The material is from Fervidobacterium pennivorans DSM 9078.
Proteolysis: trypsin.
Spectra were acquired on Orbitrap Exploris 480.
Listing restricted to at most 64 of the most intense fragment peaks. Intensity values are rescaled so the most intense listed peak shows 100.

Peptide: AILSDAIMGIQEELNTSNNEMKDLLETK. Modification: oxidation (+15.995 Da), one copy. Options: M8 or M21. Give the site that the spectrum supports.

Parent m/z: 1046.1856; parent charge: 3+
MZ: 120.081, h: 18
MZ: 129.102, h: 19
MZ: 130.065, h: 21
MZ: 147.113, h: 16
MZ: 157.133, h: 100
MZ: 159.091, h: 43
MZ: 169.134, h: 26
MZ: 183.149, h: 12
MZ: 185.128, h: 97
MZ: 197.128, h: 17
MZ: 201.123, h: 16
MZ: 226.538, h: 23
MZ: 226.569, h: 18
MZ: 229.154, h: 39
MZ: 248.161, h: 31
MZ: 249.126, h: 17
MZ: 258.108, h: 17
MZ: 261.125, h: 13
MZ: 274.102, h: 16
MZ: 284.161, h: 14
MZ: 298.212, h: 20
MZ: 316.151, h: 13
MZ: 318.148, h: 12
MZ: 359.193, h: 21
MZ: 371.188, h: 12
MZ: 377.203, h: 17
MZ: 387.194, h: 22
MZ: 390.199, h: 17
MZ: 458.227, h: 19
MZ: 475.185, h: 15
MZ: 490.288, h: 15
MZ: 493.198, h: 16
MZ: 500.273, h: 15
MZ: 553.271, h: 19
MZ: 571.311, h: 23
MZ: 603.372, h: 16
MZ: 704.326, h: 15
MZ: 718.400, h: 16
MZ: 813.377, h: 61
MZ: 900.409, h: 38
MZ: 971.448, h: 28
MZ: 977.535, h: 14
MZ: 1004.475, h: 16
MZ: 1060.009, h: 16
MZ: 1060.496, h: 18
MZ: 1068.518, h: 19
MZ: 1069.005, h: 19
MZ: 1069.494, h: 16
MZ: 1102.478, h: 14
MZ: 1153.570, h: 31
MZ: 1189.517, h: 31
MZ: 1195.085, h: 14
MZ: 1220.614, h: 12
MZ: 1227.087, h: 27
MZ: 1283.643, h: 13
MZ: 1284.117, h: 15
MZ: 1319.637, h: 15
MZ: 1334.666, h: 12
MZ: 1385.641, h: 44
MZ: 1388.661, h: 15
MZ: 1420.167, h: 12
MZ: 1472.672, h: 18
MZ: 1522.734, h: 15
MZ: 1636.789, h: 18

With the modification at M8, the peptide reads AILSDAIM(ox)GIQEELNTSNNEMKDLLETK. y18 2+ at 1068.518, y20 2+ at 1153.570 and y14 at 1636.789 can be explained by M8 but not by M21.

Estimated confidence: 0.99
Annotation: 129.102 = y1-H2O | 147.113 = y1 | 157.133 = a2 | 185.128 = b2 | 201.123 = int LS | 248.161 = y2 | 258.108 = int QE | 261.125 = int IM(ox) | 274.102 = int SDA | 298.212 = b3 | 316.151 = int LSD | 318.148 = int IM(ox)G | 359.193 = y3-H2O | 377.203 = y3 | 458.227 = int ELNT | 490.288 = y4 | 500.273 = b5 | 571.311 = b6 | 603.372 = y5 | 718.400 = y6 | 977.535 = y8 | 1004.475 = y17 2+ | 1060.009 = y18-NH3 2+ | 1068.518 = y18 2+ | 1153.570 = y20 2+ | 1195.085 = y21-CH4SO 2+ | 1220.614 = y10 | 1227.087 = y21 2+ | 1334.666 = y11 | 1420.167 = y25 2+ | 1522.734 = y13 | 1636.789 = y14